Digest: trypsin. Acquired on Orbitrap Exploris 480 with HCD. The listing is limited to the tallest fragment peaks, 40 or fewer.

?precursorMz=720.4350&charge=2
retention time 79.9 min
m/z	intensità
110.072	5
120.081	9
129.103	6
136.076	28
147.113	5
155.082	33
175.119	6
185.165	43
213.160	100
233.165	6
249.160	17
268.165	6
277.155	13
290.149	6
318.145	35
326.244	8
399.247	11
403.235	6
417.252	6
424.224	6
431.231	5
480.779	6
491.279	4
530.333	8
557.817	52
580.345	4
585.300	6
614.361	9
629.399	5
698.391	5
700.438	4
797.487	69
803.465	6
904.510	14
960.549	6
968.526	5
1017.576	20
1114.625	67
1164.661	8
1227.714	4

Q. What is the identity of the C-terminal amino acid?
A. Lysine, K.

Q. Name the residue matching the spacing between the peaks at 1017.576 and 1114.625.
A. The observed gap, 97.049, agrees with the residue mass of proline (P), 97.053.

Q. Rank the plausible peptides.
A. VLLPGYPAVLGAAAK
P(correct): 99%

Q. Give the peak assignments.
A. 129.103 y1-H2O, 136.076 imm Y, 147.113 y1, 155.082 PG internal, 185.165 a2, 213.160 b2, 268.165 LPG internal, 318.145 PGY internal, 326.244 b3, 399.247 y9²⁺, 431.231 LPGY internal, 480.779 y10²⁺, 530.333 y6, 557.817 y12²⁺, 585.300 PGYPAV internal, 614.361 y13²⁺, 629.399 y7, 700.438 y8, 797.487 y9, 960.549 y10, 1017.576 y11, 1114.625 y12, 1227.714 y13
Looks chimeric with: YIFITGGVVSSLGK (2+), giving 277.155 b2, 424.224 b3, 491.279 y5, 803.465 y9, 904.510 y10, 1164.661 y12